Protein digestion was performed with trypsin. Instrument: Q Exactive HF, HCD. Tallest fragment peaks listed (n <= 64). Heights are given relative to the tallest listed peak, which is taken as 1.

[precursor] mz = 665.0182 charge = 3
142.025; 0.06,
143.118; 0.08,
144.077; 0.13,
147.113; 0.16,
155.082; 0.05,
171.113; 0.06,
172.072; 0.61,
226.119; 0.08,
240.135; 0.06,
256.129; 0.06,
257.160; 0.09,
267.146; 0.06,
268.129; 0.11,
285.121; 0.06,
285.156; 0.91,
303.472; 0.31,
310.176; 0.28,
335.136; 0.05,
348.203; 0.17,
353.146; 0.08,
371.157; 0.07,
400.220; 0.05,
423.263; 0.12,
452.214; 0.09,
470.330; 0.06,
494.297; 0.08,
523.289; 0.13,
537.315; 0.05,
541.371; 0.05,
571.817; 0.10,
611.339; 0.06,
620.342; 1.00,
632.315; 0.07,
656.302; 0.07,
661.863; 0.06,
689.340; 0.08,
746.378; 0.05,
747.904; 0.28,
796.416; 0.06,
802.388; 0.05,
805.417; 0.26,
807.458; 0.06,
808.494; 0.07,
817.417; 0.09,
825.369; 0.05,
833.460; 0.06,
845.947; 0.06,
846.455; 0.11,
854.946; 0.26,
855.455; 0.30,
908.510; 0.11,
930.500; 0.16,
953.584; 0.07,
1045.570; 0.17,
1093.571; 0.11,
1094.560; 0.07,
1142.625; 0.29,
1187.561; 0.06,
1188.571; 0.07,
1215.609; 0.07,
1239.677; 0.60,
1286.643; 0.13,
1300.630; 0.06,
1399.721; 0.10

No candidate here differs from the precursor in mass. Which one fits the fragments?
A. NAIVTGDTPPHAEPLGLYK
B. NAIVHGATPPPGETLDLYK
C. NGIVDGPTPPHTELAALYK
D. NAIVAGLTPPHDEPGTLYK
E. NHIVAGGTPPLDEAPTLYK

It is C, NGIVDGPTPPHTELAALYK. Matching the b and y ions to the spectrum gives 5 for A, 3 for B, 17 for C, 3 for D and 3 for E.

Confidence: 99%
Peaks accounted for:
143.118,int(GI-CO)
144.077,a2
147.113,y1
155.082,int(GP)
171.113,int(GI)
172.072,b2
256.129,int(GPT)
257.160,a3
267.146,b3-H2O
268.129,b3-NH3
285.156,b3
310.176,y2
371.157,int(DGPT)
423.263,y3
494.297,y4
523.289,y9 2+
571.817,y10 2+
611.339,y11-H2O 2+
620.342,y11 2+
661.863,y12-H2O 2+
747.904,y14 2+
796.416,y15-H2O 2+
805.417,y15 2+
807.458,y7
845.947,y16-H2O 2+
846.455,y16-H2O 2+ 13C
854.946,y16 2+
855.455,y16 2+ 13C
908.510,y8
1045.570,y9
1142.625,y10
1239.677,y11